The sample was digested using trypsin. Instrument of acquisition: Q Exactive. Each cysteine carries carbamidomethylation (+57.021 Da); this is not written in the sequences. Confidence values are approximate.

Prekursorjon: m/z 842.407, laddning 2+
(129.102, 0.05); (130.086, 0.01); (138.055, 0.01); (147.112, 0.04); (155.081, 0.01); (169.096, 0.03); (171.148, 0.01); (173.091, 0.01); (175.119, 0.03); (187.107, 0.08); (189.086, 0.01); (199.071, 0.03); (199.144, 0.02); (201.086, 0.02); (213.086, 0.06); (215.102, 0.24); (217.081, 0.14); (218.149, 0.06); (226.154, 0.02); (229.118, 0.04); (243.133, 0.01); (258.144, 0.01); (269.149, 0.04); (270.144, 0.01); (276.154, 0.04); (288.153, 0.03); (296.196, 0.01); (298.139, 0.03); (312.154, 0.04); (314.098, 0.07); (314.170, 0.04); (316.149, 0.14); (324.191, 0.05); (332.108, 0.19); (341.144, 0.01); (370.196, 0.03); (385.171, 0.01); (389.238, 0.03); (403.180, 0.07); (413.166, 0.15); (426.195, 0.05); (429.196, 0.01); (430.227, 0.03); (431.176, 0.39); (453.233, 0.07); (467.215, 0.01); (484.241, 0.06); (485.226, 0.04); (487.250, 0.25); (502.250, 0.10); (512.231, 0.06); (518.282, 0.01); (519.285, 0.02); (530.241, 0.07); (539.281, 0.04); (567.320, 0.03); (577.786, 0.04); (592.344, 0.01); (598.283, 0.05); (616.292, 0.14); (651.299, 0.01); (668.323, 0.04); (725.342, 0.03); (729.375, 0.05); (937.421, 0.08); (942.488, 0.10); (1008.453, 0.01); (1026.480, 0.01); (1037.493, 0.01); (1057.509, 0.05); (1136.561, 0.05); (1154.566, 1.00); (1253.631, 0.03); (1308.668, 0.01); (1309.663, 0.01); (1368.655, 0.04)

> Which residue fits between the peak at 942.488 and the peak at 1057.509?
Difference 115.021, in line with aspartate (D) (residue mass 115.027).

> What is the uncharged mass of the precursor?
Using (m/z − 1.00728) × 2, the mass is 1682.799 Da.

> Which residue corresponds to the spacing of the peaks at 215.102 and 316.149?
gap=101.047; residue=threonine (T); residue mass=101.048

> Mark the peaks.
147.112 y1 +K; 218.149 y2 +A; 430.227 y4 +PD; 487.250 y5 +G; 616.292 y6 +E; 729.375 y7 +I; 942.488 y9 +VN; 1057.509 y10 +D; 1154.566 y11 +P; 577.786 y11 2+; 1253.631 y12 +V; 1368.655 y13 +D; 215.102 b2 +VD; 316.149 b3 +T; 431.176 b4 +D; 530.241 b5 +V; 129.102 y1-H2O; 130.086 y1-NH3; 598.283 y6-H2O; 1136.561 y11-H2O; 298.139 b3-H2O; 413.166 b4-H2O; 512.231 b5-H2O; 937.421 b9-H2O; 187.107 a2; 288.153 a3; 403.180 a4; 502.250 a5; 155.081 internal GP; 189.086 internal DT-CO; 199.071 internal DT-H2O; 213.086 internal PD; 217.081 internal DT; 243.133 internal IE; 312.154 internal DVP; 314.098 internal DTD-H2O; 332.108 internal DTD; 341.144 internal GPDA; 426.195 internal PDVN; 539.281 internal PDVNI; 668.323 internal PDVNIE

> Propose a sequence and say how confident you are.
VDTDVPDVNIEGPDAK
ID confidence: secure, 99%